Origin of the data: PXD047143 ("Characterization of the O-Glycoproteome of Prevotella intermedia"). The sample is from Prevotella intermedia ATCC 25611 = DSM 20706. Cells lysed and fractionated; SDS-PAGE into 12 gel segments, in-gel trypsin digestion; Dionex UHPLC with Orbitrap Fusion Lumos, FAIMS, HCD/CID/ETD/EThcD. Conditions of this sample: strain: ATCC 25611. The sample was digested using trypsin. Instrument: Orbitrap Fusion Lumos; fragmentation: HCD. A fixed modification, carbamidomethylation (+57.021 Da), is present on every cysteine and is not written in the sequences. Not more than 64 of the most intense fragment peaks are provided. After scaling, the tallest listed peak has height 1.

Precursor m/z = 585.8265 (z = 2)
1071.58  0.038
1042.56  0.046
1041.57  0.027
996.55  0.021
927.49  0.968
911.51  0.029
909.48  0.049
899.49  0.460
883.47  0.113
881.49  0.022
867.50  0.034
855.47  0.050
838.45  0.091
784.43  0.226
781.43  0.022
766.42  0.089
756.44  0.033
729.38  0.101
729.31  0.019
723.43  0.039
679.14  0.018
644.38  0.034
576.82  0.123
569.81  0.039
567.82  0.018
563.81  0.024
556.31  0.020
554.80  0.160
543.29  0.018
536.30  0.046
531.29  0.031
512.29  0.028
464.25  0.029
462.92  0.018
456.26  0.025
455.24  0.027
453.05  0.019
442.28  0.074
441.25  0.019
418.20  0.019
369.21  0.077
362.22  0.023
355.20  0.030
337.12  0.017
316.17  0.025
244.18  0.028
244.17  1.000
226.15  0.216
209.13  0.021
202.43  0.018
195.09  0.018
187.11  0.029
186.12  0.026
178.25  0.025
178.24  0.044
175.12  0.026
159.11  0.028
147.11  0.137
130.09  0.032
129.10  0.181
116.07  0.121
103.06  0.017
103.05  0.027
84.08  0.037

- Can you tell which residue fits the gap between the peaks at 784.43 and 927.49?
  Gap 143.06: glutamate (E) with methylation, residue mass 143.06.

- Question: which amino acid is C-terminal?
  K, that is, lysine.

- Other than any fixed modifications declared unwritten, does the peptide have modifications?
  Yes, it carries methylation on E9.

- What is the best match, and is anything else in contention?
  VSVRPSGTE[Methyl]PK
Assignment confidence: strong

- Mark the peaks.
  - 84.08: Imm-K-17
- 129.10: y1-18
- 130.09: y1-17
- 147.11: y1
- 159.11: a2
- 187.11: b2
- 226.15: y2-18
- 244.17: y2
- 369.21: y3-18
- 442.28: b4
- 455.24: b9-18^2+
- 464.25: b9^2+
- 536.30: y10^2+
- 576.82: parent-18^2+
- 729.38: y7
- 756.44: a8
- 766.42: b8-18
- 784.43: b8
- 899.49: a9
- 909.48: b9-18
- 927.49: b9
- 1071.58: y10

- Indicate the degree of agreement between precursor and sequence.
  Calculated m/z: 585.8275; error: -1.7 ppm.

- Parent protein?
  Phosphoglucomutase (PIOMA14_II_0795, A0A0S3UPC1), residues 572 to 582 (shared; other genes: 9).

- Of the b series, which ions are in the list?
  b2, b4, b8 and b9.